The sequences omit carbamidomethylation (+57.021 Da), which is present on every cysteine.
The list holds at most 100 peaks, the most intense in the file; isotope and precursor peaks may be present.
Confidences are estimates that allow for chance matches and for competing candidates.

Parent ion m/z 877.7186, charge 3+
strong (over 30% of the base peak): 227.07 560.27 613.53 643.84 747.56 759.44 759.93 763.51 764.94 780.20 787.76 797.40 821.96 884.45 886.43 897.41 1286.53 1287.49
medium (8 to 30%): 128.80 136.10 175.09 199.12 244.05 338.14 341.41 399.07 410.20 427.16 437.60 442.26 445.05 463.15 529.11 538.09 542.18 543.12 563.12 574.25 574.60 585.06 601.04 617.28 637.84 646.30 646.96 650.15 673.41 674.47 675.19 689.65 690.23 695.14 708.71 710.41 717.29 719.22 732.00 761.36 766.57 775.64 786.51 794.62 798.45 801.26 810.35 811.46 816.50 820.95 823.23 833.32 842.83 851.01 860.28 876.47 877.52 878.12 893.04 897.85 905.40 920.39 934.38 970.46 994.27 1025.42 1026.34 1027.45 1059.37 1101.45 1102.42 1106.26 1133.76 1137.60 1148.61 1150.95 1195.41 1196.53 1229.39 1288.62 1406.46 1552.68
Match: ETTDNNYKEFCQMCHLTQGVR
Estimated probability: 99%
Error: +1.1 ppm | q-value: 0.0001 | Source protein: Inositol-1-monophosphatase (Tery_0756, Q117Z0) | Measured neutral mass: 2630.134 Da | Residues the ladder does not order: E1-T2, T3-N6, E9-Q12, C14-H15, T17-V20
Identified fragments:
- imm(Y), 136.10
- y1+, 175.09
- y4-NH3+, 442.26
- y5+, 560.27
- y6+, 673.41
- b6+, 675.19
- y19+++, 801.26
- y7+ or a7+, 810.35
- y13++, 833.32
- y14++, 897.41
- y8+, 970.46
- y9+, 1101.45
- b18++ or y18++, 1150.95
- y10+ or b20++, 1229.39

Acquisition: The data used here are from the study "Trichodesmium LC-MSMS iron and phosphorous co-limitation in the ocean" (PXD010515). Derived from Trichodesmium erythraeum IMS101. Recorded for this sample: strain: IMS101. Digestion protease: trypsin. The data come from Orbitrap Fusion. Fragment masses are of low resolution, good to about 0.5 m/z.